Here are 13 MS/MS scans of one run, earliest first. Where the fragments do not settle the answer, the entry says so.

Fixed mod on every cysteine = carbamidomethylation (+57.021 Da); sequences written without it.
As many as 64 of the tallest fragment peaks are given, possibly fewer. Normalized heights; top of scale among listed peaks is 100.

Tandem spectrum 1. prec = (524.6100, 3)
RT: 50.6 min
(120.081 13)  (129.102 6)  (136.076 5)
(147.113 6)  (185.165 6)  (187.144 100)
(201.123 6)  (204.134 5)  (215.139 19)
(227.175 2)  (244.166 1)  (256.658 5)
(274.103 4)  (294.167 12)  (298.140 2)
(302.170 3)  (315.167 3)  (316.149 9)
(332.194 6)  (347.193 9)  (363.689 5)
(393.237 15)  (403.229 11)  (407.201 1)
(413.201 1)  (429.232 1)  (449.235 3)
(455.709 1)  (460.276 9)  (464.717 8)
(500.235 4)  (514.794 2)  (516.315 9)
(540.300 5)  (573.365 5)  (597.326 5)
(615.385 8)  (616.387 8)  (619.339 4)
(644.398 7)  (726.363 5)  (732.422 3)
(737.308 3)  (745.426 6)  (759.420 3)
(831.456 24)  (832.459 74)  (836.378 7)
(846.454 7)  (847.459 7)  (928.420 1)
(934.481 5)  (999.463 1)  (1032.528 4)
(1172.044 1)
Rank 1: RHVFGESDALIAEK
Confidence in the match: secure
Peak annotations: y1 147.113 | y3 347.193 | y4 460.276 | y5 573.365 | y6 644.398 | y7 759.420 | y8 846.454 | y10 1032.528 | b2 294.167 | b3 393.237 | b4 540.300 | b5 597.326 | b6 726.363 | b6++ 363.689 | b7++ 407.201 | b8 928.420 | b8++ 464.717 | b9 999.463 | b9++ 500.235 | y1-H2O 129.102 | b8-H2O++ 455.709 | int. GES 274.103 | Imm-F 120.081
Looks chimeric with: TISEVIAQGK (2+, m/z 523.30): y2 204.134 | b2 215.139 | b3 302.170 | y3 332.194 | y4 403.229 | y5 516.315 | y6 615.385 | y8 831.456

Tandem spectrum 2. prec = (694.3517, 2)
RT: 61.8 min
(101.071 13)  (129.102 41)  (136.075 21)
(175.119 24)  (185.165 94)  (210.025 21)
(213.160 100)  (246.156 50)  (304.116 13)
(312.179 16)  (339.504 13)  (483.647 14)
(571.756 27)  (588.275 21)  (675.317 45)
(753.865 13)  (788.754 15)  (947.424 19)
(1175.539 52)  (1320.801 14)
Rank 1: IVLDNSAFSEHR
Confidence in the match: probable
Peak annotations: y1 175.119 | y2 312.179 | y5 675.317 | y8 947.424 | y10 1175.539 | y10++ 588.275 | b2 213.160 | a2 185.165

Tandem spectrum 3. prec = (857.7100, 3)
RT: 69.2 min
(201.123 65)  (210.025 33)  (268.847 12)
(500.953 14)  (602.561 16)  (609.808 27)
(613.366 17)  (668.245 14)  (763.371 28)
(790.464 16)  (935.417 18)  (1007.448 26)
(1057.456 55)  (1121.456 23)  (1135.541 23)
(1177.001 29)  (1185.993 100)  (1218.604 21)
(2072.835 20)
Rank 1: ISDFFLFYCDQVDDATDDTRK
Confidence in the match: uncertain
Peak annotations: y10 1135.541 | y19++ 1185.993 | b2 201.123 | y19-H2O++ 1177.001

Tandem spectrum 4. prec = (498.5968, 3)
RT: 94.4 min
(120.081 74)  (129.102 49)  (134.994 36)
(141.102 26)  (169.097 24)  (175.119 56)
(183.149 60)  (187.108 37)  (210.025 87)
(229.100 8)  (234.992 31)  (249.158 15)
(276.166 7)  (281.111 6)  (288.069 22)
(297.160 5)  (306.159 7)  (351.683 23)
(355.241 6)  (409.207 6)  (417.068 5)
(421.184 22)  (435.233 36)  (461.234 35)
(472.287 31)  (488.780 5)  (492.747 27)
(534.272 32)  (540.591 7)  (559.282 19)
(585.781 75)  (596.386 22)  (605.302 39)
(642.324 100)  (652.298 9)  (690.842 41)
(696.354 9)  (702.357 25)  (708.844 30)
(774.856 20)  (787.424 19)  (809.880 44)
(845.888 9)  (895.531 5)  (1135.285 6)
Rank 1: LPLADDYFEVRR
Confidence in the match: secure
Peak annotations: y1 175.119 | y6++ 435.233 | y7++ 492.747 | y9++ 585.781 | y10++ 642.324 | y11++ 690.842 | a2 183.149 | Imm-F 120.081
Looks chimeric with: GTHGDCHALRPTLMAAVPAIMDR (5+, m/z 498.85): y3 421.184 | y4 534.272 | y5 605.302 | y6 702.357

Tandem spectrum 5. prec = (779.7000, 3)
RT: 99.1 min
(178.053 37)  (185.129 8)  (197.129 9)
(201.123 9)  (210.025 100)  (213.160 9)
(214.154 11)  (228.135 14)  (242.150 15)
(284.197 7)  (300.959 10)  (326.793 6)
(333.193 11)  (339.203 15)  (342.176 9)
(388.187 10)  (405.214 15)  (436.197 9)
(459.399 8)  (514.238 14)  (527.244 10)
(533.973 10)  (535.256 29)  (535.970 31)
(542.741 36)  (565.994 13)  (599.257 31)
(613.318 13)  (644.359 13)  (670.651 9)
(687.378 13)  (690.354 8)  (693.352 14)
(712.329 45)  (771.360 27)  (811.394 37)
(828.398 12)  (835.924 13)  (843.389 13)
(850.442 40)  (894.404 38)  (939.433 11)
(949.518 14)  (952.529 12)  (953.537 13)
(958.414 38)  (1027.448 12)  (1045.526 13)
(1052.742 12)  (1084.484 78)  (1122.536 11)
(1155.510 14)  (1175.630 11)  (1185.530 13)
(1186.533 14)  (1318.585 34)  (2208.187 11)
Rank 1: TEHGSTVVQNVNIDMIYGGM(ox)R
Confidence in the match: probable
Peak annotations: y4 436.197 | y5 599.257 | y7 843.389 | y8 958.414 | y10 1185.530 | b7 712.329 | b8 811.394 | b10++ 527.244 | b13++ 690.354 | y10 isotope 1186.533

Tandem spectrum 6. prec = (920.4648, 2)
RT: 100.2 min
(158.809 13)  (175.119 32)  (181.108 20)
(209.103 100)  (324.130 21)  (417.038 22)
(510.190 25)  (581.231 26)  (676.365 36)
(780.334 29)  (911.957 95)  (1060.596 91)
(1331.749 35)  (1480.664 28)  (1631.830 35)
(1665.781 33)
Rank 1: HADDAAAQTALVSSVLDR
Confidence in the match: probable
Peak annotations: y1 175.119 | y6 676.365 | y10 1060.596 | y16 1631.830 | b2 209.103 | b3 324.130 | b5 510.190 | b6 581.231 | b8 780.334 | b17 1665.781 | a2 181.108 | parent-NH3++ 911.957

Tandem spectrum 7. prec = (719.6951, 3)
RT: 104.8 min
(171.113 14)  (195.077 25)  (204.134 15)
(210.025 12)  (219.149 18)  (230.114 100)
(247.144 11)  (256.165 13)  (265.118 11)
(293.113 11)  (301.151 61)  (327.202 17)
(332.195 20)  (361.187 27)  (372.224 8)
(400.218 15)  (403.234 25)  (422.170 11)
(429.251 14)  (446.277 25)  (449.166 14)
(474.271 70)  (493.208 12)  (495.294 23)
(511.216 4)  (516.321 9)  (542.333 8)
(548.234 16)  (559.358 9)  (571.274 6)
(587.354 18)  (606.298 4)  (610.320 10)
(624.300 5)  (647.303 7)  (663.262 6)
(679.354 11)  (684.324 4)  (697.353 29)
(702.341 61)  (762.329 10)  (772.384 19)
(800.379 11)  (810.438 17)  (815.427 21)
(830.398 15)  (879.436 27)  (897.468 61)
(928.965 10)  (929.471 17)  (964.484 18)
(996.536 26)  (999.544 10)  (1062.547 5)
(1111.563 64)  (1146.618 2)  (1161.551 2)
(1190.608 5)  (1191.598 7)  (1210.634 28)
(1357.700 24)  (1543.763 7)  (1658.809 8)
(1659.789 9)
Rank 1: TQAVVDGEFVDVSLSDYKGK
Confidence in the match: secure
Peak annotations: y2 204.134 | y4 495.294 | y5 610.320 | y6 697.353 | y7 810.438 | y8 897.468 | y9 996.536 | y10 1111.563 | y11 1210.634 | y12 1357.700 | y12++ 679.354 | y14 1543.763 | y14++ 772.384 | y16++ 879.436 | y17++ 928.965 | y18++ 964.484 | b2 230.114 | b3 301.151 | b4 400.218 | b8 800.379 | b11 1161.551 | a4 372.224 | int. AV 171.113 | int. FV-CO 219.149 | int. FV 247.144 | int. DGEF 449.166 | y17++ isotope 929.471

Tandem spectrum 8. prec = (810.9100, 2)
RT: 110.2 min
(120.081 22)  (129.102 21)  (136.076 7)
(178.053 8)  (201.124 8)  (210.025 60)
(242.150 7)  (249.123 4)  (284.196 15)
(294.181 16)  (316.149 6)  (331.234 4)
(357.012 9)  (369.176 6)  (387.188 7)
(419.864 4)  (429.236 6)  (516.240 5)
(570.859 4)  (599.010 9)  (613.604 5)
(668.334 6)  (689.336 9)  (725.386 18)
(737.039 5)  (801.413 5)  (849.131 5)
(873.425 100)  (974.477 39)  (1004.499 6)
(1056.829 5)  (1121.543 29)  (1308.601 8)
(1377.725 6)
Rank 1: ISLDAFTPSPGMQTR
Confidence in the match: probable
Peak annotations: y6 689.336 | y8 873.425 | y9 974.477 | y10 1121.543 | b2 201.124 | b4 429.236 | int. FT 249.123 | int. SLD 316.149 | int. SLDA 387.188 | Imm-F 120.081

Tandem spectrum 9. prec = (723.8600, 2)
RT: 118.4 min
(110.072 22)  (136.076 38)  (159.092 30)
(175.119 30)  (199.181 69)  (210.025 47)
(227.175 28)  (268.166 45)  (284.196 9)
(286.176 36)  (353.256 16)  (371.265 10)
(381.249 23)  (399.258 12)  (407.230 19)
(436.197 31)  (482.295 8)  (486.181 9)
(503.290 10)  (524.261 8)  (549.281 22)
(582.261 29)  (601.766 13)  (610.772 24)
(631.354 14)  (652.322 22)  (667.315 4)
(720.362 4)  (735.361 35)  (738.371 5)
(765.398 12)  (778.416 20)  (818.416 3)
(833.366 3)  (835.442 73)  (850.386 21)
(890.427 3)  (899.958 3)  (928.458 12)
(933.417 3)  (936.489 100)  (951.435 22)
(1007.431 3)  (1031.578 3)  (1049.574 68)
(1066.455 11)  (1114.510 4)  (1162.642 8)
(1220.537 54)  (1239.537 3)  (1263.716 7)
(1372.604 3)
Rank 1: ILGPDTDWLTCR
Confidence in the match: secure
Peak annotations: y1 175.119 | y3 436.197 | y4 549.281 | y5 735.361 | y6 850.386 | y7 951.435 | y8 1066.455 | y9++ 582.261 | y10 1220.537 | y10++ 610.772 | y11++ 667.315 | b2 227.175 | b3 284.196 | b4 381.249 | y6-NH3 833.366 | y7-H2O 933.417 | y10-H2O++ 601.766 | a2 199.181 | a4 353.256 | int. LGP 268.166 | Imm-W 159.092

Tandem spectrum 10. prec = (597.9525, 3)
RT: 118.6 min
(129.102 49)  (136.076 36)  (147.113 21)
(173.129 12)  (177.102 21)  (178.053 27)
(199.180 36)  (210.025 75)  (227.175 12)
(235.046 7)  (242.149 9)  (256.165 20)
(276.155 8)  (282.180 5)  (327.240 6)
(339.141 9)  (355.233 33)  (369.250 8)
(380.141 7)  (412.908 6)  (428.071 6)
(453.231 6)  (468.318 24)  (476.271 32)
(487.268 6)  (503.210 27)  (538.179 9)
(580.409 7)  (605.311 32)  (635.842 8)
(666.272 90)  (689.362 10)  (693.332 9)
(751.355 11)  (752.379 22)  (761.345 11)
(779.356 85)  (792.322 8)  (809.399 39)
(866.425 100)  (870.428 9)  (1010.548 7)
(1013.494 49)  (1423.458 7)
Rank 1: KSGDDYLFGGFESLEK
Confidence in the match: secure
Peak annotations: y1 147.113 | y2 276.155 | y4 476.271 | y5 605.311 | y6 752.379 | y7 809.399 | y8 866.425 | y9 1013.494 | b5 503.210 | b6 666.272 | b7 779.356 | y1-H2O 129.102 | b7-H2O 761.345 | Imm-Y 136.076

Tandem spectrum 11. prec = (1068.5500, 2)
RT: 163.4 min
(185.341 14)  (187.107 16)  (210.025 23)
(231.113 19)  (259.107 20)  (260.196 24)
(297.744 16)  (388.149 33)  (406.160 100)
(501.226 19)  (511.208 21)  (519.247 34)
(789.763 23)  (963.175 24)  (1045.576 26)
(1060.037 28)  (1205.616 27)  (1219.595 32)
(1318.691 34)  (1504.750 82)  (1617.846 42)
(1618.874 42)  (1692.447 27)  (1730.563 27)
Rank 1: EFEIIDALCSNLKDEVLK
Confidence in the match: probable
Peak annotations: y2 260.196 | y9 1045.576 | y10 1205.616 | y11 1318.691 | y13 1504.750 | y14 1617.846 | b3 406.160 | b4 519.247 | b2-H2O 259.107 | b3-H2O 388.149 | b4-H2O 501.226 | parent-NH3++ 1060.037

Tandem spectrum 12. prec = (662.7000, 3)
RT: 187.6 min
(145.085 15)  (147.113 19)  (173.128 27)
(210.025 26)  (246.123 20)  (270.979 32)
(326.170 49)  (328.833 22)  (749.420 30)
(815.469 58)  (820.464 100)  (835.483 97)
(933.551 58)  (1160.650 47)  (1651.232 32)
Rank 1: MGQPIDIANIIAFLADRK
Confidence in the match: probable
Peak annotations: y1 147.113 | y6 749.420 | y7 820.464 | y8 933.551 | y15++ 835.483 | int. PID 326.170

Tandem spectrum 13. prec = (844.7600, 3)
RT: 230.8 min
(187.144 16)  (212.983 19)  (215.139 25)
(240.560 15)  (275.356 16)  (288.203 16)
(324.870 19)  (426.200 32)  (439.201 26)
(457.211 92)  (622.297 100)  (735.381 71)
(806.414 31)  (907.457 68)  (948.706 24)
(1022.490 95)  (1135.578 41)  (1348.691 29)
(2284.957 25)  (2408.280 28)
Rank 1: QMITPVNDWVNVIDTALSSCIR
Confidence in the match: probable
Peak annotations: y2 288.203 | y5 622.297 | y6 735.381 | y7 806.414 | y8 907.457 | y9 1022.490 | y10 1135.578 | y12 1348.691 | b4-NH3 457.211 | int. IT-CO 187.144 | int. IT 215.139 | int. PVND 426.200

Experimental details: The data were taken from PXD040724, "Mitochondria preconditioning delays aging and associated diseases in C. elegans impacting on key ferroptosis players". The material is from Caenorhabditis elegans. About 4000 worms per sample lysed with a TissueLyser II, in-solution tryptic digestion, micro-SPE clean-up, LC-MS/MS on a Q Exactive. Sample details: material: whole worms; extract: tryptic digest of worm lysate. Cleavage enzyme: trypsin. The instrument in this experiment was Q Exactive.